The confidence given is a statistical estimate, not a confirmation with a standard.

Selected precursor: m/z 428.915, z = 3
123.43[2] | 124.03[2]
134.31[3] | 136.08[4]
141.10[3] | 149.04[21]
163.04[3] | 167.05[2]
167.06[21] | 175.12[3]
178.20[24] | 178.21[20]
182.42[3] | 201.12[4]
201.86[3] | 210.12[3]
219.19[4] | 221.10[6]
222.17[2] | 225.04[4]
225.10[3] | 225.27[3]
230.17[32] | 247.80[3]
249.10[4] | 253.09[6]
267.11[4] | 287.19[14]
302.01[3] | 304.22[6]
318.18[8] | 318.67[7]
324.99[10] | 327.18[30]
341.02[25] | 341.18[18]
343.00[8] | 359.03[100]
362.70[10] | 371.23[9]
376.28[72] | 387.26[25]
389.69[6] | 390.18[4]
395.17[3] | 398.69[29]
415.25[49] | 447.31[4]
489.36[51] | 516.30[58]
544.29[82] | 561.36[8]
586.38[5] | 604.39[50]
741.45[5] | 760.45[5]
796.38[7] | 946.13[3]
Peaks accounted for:
376.28 y1 +K[TMT6plex]
489.36 y2 +I
604.39 y3 +D
741.45 y4 +H
371.23 y4++
287.19 b1 +[TMT6plex]-G
415.25 b2 +Q
544.29 b3 +E
341.18 b4++ +H
796.38 b5 +D
398.69 b5++
586.38 y3-H2O
389.69 b5-H2O++
390.18 b5-NH3++
387.26 a2
516.30 a3
225.10 internal-HD-CO
249.10 internal-EH-H2O
253.09 internal-HD
267.11 internal-EH
395.17 internal-QEH
230.17 intact tag
Sequence: [TMT6plex]-GQEHDIK[TMT6plex] [very high, 99%]
Modified residues: a TMT 6/10/11-plex tag on the N-terminus and a TMT 6/10/11-plex tag on K7; Formula: C50[13C]8H95N13[15N]2O17; Backbone bonds with an ion: 6 of 6; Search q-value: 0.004; Taxon: Mus musculus; Neutral mass: 1283.723 Da; Termini: one end was not made by the enzyme; Order taken from the database: none

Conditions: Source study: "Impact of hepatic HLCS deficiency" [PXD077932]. The sample comes from Mus musculus. The sample: run type: fraction series; material: liver; genotype: Hlcs floxed; time: 24 h fasted; tmt mix: eGFP-injected control and iCre-injected Hlcs liver knockout; fraction: 20. Digestion was done with trypsin. Mass spectrometer: Orbitrap Fusion Lumos. Fragmentation method: HCD.